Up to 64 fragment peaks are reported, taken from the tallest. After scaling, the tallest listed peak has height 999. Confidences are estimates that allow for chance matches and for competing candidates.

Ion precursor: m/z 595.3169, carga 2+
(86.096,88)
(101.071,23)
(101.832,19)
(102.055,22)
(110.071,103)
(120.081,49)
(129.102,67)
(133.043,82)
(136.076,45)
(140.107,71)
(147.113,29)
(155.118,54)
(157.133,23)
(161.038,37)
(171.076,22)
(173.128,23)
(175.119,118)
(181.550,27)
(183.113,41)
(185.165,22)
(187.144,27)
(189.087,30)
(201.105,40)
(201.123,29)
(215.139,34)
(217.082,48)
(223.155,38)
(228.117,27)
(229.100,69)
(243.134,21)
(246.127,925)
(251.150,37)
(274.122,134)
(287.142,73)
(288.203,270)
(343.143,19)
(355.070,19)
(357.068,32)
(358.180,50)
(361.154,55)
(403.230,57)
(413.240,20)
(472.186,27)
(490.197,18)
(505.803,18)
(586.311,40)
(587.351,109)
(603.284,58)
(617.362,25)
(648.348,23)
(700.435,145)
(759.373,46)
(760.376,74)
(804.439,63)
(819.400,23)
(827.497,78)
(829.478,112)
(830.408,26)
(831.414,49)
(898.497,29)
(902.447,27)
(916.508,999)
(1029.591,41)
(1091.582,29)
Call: C(+57.02)ISELK(+56.03)DIR [fairly confident]
PTMs: carbamidomethylation on C1 and propionylation on K6; Elemental formula: C50H88N14O17S; Monoisotopic mass: 1188.6173 Da; Explained intensity: 71%; Order not shown by the fragments: none
Peak labels: imm. L/I (86.10); imm. E (102.06); a1 (133.04); internal IS-CO (173.13); y1 (175.12); internal IS-H2O (183.11); internal SE-CO (189.09); internal IS (201.12); internal EL-CO (215.14); internal SE (217.08); internal EL (243.13); a2 (246.13); b2 (274.12); y2 (288.20); b3-H2O (343.14); b3 (361.15); y3 (403.23); internal LK(+56.03)D (413.24); b4-H2O (472.19); b4 (490.20); prec-H2O++ (586.31); y4 (587.35); b5 (603.28); y5 (700.44); y6 (829.48); y7-H2O (898.50); y7 (916.51); y8 (1029.59)

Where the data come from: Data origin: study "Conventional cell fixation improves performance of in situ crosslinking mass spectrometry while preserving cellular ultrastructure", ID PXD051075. Organisms in this study: Escherichia coli and Homo sapiens. The study tests whether pre-fixing cells with 4% formaldehyde, optionally followed by Triton X-100 permeabilization, preserves cell structure and improves in situ protein labeling and crosslinking for crosslinking mass spectrometry. These runs are monovalent NHS-ester labeling experiments in A549 lung carcinoma cells, comparing live cells with formaldehyde-fixed and fixed plus permeabilized cells, to measure the percent of the proteome labeled. Sample conditions: strain: A549; material: cells; treatment: no fixation; dose: 1 mM labeling reagent; time: 30 min labeling; medium: Ham's F-12K with 10% FBS. The proteins underwent trypsin digestion. For these measurements the instrument was Orbitrap Eclipse and fragmentation was done by HCD.